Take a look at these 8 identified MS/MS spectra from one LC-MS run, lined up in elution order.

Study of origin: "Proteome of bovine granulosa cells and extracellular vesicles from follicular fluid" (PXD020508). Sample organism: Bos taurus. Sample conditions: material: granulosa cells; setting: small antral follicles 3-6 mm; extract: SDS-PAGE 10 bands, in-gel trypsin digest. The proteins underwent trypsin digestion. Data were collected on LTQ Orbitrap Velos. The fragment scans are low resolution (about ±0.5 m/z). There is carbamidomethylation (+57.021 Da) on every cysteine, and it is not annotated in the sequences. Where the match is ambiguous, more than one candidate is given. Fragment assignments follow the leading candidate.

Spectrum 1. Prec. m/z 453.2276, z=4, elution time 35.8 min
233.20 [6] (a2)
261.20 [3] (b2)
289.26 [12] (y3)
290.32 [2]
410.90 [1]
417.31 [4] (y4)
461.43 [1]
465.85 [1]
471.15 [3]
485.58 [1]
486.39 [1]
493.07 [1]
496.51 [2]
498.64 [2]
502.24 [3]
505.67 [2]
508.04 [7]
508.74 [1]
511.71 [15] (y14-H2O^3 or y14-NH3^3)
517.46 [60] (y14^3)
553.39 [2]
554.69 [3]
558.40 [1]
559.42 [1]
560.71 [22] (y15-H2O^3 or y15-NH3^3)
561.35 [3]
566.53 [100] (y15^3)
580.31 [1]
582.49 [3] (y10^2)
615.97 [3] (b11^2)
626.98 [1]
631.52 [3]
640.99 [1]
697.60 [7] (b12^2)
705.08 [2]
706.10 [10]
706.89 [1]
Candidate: IFGSNKNKPEDYQGGR, probability 0.99
Calculated mass: 1808.8806 Da; Protein match: Protein disulfide-isomerase A6 (PDIA6, A6QNL5); Residues: 116-131; Taxon: Bos taurus; Order not shown by the fragments: G3-K6, N7-D11, G14-R16

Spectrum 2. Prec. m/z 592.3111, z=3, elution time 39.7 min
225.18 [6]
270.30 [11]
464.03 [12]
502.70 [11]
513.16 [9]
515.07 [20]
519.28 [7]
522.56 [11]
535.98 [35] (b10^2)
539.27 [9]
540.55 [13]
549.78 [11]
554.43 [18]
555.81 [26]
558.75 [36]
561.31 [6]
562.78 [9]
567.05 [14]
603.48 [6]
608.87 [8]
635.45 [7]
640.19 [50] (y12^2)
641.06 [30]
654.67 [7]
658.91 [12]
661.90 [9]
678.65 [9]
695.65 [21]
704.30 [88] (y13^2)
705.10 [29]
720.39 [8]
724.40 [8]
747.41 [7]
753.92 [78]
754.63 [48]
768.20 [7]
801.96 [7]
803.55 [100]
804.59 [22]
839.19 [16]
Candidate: IPTGQLTM[Oxidation]IVGQVGCGK, probability 0.90
Calculated mass: 1773.9117 Da; Protein match: ATP binding cassette subfamily C member 9 (ABCC9, A0A3Q1NJB7); Residues: 695-711; Taxon: Bos taurus; Order not shown by the fragments: I1-G4, L6-V10, G11-K17

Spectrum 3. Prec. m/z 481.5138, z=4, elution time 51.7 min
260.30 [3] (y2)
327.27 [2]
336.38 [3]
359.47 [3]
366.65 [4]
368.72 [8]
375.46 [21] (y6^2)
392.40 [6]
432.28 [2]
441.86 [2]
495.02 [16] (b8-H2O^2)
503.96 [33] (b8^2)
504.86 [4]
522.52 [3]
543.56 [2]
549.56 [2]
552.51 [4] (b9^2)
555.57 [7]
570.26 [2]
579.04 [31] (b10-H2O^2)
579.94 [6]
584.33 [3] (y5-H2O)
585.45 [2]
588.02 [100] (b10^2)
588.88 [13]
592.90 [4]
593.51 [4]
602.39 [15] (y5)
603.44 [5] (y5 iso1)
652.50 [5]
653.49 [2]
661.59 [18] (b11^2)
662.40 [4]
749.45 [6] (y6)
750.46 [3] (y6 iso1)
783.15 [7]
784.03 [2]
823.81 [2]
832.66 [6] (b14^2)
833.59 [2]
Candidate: EKTTNRYLPAFENVLK, probability 0.99
Calculated mass: 1922.0262 Da; Protein match: Glutathione S-transferase A1 (GSTA1, Q28035); Residues: 126-141; Taxon: Bos taurus; Order not shown by the fragments: E1-L8, E12-V14, L15-K16

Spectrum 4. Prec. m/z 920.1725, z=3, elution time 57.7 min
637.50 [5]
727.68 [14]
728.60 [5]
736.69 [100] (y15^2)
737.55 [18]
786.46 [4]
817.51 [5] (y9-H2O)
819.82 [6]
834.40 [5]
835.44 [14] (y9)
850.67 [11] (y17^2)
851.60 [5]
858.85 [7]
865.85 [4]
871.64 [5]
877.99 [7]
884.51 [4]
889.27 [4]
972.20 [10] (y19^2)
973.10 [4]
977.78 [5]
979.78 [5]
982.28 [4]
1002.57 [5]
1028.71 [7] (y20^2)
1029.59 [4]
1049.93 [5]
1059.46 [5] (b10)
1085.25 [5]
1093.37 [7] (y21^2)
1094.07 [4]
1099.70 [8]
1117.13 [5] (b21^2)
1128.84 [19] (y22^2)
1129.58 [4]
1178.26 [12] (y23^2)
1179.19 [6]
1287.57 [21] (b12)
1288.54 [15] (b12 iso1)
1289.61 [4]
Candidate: ANAFVAELKDLDPARVNVPVIGGHAGK, probability 0.90
Calculated mass: 2757.4926 Da; Protein match: Malate dehydrogenase, mitochondrial (MDH2, Q32LG3); Residues: 177-203; Taxon: Bos taurus; Order not shown by the fragments: A1-F4, K9-D10, L11-D12, P13-V18, P19-I21, G22-K27

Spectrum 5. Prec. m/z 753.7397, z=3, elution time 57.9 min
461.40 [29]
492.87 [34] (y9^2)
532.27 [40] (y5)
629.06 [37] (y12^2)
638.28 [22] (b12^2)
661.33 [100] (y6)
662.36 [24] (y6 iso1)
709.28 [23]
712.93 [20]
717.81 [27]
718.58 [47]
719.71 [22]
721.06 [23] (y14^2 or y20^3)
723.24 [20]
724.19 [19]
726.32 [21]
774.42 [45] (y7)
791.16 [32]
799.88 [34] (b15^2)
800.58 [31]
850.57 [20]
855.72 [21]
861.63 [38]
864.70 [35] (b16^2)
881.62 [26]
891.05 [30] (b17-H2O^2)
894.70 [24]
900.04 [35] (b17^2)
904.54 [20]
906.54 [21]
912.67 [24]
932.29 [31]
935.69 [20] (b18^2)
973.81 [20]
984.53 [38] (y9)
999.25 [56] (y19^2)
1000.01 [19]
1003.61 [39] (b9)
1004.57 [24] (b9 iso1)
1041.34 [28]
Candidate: VYATLRDLASQGPLLEAAQSR, probability 0.99
Calculated mass: 2258.2019 Da; Order not shown by the fragments: V1-Y2, A3-A9, S10-G12, P13-L14, Q19-R21

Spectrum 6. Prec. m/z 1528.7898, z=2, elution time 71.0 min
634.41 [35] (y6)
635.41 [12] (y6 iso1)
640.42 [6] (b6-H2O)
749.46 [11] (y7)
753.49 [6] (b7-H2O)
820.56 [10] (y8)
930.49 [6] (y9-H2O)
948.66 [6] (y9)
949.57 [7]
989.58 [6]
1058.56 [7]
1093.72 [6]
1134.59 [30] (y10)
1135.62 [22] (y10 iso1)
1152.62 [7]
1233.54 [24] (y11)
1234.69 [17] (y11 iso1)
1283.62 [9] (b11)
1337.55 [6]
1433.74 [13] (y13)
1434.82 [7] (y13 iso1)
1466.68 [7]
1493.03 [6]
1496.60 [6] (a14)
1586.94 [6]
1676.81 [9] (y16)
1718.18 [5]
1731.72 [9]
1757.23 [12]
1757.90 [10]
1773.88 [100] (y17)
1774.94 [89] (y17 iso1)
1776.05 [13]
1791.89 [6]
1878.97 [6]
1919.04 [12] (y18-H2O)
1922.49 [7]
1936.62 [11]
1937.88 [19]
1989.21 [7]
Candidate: ATLVCLISDFYPGSVTVVWKADGSTITR, probability 0.90
Calculated mass: 3055.5689 Da; Order not shown by the fragments: A1-Y11, G13-V15, T16-V17, G23-R28

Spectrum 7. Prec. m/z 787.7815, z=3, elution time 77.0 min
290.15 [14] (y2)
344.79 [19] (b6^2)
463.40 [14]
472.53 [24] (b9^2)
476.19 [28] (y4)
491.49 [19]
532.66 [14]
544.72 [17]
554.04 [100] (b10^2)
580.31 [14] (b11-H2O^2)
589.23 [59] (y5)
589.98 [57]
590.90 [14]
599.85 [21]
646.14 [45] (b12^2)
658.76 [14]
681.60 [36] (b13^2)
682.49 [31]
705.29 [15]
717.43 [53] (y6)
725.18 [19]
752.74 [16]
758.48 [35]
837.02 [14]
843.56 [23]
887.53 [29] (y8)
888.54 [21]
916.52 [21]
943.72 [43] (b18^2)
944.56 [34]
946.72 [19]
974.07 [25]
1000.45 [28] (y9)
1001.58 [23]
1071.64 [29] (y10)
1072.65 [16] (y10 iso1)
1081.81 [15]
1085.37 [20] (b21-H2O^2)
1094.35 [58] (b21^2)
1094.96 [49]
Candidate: RPYTVAIAAYALALLGKLEGDR, probability 0.99
Calculated mass: 2360.3216 Da; Order not shown by the fragments: R1-A6, I7-A9, A11-L12, L15-G16, E19-G20

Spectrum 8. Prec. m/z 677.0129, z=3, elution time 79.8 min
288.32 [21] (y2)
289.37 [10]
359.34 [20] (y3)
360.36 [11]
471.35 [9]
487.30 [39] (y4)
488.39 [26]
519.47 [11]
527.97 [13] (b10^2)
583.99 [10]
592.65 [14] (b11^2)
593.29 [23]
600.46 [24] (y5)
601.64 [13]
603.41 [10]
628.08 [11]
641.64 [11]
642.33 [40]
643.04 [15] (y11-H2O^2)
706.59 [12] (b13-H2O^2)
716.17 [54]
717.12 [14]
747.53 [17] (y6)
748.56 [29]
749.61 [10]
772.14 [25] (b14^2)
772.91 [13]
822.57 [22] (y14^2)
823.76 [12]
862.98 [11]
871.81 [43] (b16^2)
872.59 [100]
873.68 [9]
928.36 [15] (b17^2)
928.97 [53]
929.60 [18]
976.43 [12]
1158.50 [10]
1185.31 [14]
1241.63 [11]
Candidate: EAGQDPEEVVEVFLQALR, probability 0.90
Calculated mass: 2028.0164 Da; Protein match: Hydroxysteroid (17-beta) dehydrogenase 1 (HSD17B1, Q1JQD0); Residues: 229-246; Taxon: Bos taurus; Order not shown by the fragments: E1-Q4, D5-V10